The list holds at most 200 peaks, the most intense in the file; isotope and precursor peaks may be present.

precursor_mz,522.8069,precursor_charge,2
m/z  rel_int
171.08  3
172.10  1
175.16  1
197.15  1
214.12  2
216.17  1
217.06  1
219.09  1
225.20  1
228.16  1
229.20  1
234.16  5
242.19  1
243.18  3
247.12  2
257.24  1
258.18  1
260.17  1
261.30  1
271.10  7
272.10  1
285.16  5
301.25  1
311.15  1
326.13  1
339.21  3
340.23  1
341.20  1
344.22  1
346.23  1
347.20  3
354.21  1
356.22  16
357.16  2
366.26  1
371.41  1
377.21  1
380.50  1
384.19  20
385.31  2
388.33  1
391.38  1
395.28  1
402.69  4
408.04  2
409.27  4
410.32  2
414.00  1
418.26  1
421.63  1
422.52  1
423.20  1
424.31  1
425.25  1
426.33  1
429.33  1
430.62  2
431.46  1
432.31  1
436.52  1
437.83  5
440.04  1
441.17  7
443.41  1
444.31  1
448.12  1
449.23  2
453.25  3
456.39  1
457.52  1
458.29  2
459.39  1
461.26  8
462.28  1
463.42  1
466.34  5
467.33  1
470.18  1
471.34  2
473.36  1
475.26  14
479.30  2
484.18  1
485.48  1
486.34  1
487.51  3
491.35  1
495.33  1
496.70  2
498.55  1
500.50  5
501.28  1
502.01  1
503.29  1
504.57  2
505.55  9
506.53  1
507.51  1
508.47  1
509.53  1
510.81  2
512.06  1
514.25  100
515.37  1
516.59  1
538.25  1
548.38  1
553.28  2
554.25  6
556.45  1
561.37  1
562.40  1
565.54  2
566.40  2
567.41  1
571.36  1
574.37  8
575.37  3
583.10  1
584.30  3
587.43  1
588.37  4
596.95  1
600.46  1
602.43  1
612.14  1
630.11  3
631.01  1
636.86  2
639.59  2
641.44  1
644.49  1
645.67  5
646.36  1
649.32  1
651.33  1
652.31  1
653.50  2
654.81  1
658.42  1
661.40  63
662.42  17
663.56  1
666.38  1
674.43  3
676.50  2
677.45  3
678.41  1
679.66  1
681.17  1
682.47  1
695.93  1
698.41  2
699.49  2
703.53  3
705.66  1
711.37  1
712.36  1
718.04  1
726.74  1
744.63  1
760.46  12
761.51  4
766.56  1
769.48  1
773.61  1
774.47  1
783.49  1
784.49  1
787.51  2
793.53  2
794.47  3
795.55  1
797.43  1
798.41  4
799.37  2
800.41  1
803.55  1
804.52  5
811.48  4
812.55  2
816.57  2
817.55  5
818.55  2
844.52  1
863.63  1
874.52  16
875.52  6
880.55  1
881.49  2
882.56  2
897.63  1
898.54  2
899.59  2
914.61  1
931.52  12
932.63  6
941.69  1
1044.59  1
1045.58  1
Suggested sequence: LGGGVSLNLSK
Probability correct: 99%
Other candidates: none close
Modified residues: none
Theoretical neutral mass: 1043.5975 Da
Explained intensity: 41%
Protein match: Ribonucleoside-diphosphate reductase subunit alpha (nrdE, P50620)
Residues: 195-205
Observed mass: 1043.599 Da
Residues whose order the peaks leave open: S10-K11
Annotated peaks:
ion	m/z
b_2	171.08
y_2	234.16
b_4	285.16
y_3	347.20
a_5	356.22
b_5	384.19
b_5 isotope	385.31
y_8++	409.27
y_9++	437.83
b_6-H2O	453.25
y_4	461.26
y_4 isotope	462.28
y_10++	466.34
b_6	471.34
y_5	574.37
y_5 isotope	575.37
b_7	584.30
y_6	661.40
y_6 isotope	662.42
b_8	698.41
y_7	760.46
y_7 isotope	761.51
b_9-NH3	794.47
b_9-NH3 isotope	795.55
b_9	811.48
b_9 isotope	812.55
y_8	817.55
y_8 isotope	818.55
y_9	874.52
y_9 isotope	875.52
y_10	931.52
y_10 isotope	932.63

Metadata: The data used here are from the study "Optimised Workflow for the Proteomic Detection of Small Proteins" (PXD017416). Sample origin: Bacillus subtilis subsp. subtilis str. 168. It compares small protein enrichment on small-pore solid phase material, alternative proteases to trypsin (Lys-C, Arg-C, chymotrypsin) and a proteogenomic search database, and applies the protocol to cells grown under 14 conditions. Recorded for this sample: strain: 168 trp+; material: cells; extract: trypsin digest; method: LTQ Orbitrap Elite, CID. Enzyme used for proteolysis: trypsin. Spectra were acquired by CID fragmentation. Fragment masses are of low resolution, good to about 0.5 m/z.